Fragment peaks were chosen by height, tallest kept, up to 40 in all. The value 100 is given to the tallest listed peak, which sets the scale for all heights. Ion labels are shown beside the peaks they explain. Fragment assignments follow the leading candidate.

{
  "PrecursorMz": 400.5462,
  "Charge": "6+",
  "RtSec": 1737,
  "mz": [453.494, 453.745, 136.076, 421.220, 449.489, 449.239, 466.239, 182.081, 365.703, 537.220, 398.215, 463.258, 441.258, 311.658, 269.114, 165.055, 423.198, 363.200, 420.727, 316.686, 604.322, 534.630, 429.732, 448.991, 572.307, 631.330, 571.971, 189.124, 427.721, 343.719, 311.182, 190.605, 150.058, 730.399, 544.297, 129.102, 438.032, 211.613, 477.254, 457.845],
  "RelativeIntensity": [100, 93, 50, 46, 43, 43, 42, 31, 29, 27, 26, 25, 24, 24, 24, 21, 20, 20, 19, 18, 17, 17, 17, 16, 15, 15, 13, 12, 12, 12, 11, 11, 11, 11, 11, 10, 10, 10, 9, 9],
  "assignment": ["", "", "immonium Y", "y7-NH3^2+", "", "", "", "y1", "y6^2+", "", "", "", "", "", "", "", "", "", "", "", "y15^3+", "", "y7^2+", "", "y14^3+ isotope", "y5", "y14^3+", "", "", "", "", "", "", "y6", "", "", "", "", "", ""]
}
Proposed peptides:
- NVRSMPIRKDDEVQVVRGHY, probable
Monoisotopic mass: 2397.2335 Da; Precursor mass error: -0.0 ppm; Intensity explained: 25%; Residues the ladder does not order: N1-M5, I7-V13, V16-H19

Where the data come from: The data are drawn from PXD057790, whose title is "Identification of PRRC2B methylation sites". This sample is of Homo sapiens origin. Experimental condition: strain: HEK 293T; extract: chymotrypsin digest. Proteolysis: chymotrypsin. Instrument and fragmentation method: Q Exactive, HCD.